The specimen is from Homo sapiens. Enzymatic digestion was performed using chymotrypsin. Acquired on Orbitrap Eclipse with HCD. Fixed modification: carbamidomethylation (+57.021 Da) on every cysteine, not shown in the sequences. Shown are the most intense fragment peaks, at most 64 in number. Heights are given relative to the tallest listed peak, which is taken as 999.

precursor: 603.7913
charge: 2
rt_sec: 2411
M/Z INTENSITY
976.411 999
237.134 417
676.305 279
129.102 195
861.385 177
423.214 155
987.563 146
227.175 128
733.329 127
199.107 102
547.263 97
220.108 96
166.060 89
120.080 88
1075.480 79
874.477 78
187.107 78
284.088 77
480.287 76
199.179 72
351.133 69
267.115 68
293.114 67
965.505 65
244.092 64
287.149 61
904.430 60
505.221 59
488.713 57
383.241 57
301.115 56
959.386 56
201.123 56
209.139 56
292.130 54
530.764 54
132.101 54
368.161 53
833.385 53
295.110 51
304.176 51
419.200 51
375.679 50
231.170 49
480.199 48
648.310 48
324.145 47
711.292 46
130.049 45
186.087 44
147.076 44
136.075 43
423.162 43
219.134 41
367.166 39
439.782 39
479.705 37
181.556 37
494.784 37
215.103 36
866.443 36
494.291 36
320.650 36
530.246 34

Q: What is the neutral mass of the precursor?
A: Mass (neutral) 1205.568 Da, computed as (m/z − 1.00728) × 2.

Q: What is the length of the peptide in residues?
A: Its length is 10 residues.

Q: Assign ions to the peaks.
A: y1 +L 132.101 | y2 +V 231.170 | b2 +FR 304.176 | b3 +D 419.200 | b4 +Q 547.263 | b5 +E 676.305 | b6 +G 733.329 | b6 2+ 367.166 | b7 +Q 861.385 | b8 +D 976.411 | b8 2+ 488.713 | b9 +V 1075.480 | b2-NH3 287.149 | b8-NH3 959.386 | b8-H2O 2+ 479.705 | b8-NH3 2+ 480.199 | a5 648.310 | a7 833.385 | internal GQ 186.087 | internal DV-CO 187.107 | internal DV 215.103 | internal DQ 244.092 | internal GQD 301.115 | immonium F 120.080

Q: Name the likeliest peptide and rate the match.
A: FRDQEGQDVL
Certainty: firm

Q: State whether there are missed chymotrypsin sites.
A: Total missed: 1 (after F1).

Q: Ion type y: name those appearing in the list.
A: y1 and y2.

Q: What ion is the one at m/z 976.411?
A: The annotation at m/z 976.411 is b8, which stands for the first 8 residues (FRDQEGQD), charge 1+.

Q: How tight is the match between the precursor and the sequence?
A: Calculated m/z 603.7911 implies an error of +0.3 ppm.